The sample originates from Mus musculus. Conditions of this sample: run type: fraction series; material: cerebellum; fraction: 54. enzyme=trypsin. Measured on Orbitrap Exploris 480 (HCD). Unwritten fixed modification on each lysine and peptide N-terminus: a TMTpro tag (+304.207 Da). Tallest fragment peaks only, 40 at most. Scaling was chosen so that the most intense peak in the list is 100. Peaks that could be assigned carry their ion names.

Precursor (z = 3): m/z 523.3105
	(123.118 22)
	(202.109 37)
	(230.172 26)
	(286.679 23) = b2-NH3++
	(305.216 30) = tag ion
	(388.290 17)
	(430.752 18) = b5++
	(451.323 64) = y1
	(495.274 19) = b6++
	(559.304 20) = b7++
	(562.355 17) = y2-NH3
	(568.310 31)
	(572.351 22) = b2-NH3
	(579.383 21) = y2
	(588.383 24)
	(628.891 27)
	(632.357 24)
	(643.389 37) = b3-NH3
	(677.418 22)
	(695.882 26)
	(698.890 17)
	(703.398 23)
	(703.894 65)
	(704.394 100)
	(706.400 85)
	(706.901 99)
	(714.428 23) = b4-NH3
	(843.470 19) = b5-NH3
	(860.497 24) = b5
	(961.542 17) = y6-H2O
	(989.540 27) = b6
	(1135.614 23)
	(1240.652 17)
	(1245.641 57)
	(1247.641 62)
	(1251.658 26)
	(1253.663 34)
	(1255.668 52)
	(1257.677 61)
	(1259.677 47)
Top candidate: RQAAEEQK (0.90)
Modifications: only the fixed ones | Explained intensity: 27% | Backbone bonds with an ion: 3 of 7 | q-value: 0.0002 | Source protein: Cytochrome c oxidase assembly protein COX14 (Cox14, Q8BH51) | Location: 45-52 | Protein's organism: Mus musculus